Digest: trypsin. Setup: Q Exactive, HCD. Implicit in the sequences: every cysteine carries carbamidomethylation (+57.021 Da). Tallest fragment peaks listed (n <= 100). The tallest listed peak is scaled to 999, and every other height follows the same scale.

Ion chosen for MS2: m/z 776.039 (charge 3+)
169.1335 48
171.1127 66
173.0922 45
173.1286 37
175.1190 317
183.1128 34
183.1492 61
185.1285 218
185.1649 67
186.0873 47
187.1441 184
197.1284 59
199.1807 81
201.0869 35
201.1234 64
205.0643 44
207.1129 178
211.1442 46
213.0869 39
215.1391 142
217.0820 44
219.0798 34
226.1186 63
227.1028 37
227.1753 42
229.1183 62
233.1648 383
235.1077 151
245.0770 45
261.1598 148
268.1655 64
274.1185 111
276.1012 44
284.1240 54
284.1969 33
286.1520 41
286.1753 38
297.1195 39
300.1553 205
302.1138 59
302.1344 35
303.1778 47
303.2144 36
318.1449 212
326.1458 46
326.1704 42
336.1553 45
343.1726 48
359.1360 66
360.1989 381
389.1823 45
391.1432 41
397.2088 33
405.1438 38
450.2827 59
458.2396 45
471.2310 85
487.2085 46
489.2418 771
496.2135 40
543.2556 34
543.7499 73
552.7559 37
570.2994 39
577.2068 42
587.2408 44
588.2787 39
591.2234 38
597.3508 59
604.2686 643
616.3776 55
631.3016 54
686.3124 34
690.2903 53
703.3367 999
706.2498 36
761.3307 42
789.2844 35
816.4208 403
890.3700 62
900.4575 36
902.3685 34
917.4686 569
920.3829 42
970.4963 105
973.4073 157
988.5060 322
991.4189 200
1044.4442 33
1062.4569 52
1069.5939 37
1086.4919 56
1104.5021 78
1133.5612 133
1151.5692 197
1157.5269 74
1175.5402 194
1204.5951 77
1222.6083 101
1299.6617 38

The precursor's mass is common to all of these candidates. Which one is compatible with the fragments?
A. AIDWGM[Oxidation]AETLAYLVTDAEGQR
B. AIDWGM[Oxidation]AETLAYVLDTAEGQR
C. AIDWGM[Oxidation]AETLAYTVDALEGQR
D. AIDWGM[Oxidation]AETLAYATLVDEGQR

Pick D, AIDWGM[Oxidation]AETLAYATLVDEGQR.

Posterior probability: 0.99
Peak identities: 175.1190: y1; 303.1778: y2; 360.1989: y3; 489.2418: y4; 604.2686: y5; 703.3367: y6; 816.4208: y7; 917.4686: y8; 988.5060: y9; 1151.5692: y10; 1222.6083: y11; 185.1285: b2; 300.1553: b3; 543.2556: b5; 690.2903: b6; 761.3307: b7; 890.3700: b8; 991.4189: b9; 1104.5021: b10; 1175.5402: b11; 286.1520: y2-NH3; 343.1726: y3-NH3; 471.2310: y4-H2O; 587.2408: y5-NH3; 686.3124: y6-NH3; 970.4963: y9-H2O; 1133.5612: y10-H2O; 1204.5951: y11-H2O; 973.4073: b9-H2O; 1086.4919: b10-H2O; 1157.5269: b11-H2O; 173.0922: int AT; 186.0873: int GQ; 187.1441: int TL-CO; 197.1284: int TL-H2O; 201.0869: int AE; 201.1234: int ID-CO; 205.0643: int GM[Oxidation]; 207.1129: int AY-CO; 215.1391: int TL; 217.0820: int DE-CO; 219.0798: int M[Oxidation]A; 229.1183: int ID; 235.1077: int AY; 245.0770: int DE; 268.1655: int TLA-H2O; 274.1185: int DW-CO; 276.1012: int GM[Oxidation]A; 284.1240: int AET-H2O; 286.1753: int TLA; 302.1138: int DW; 302.1344: int AET; 318.1449: int YAT-H2O; 336.1553: int YAT; 359.1360: int DWG; 391.1432: int WGM[Oxidation]; 405.1438: int GM[Oxidation]AE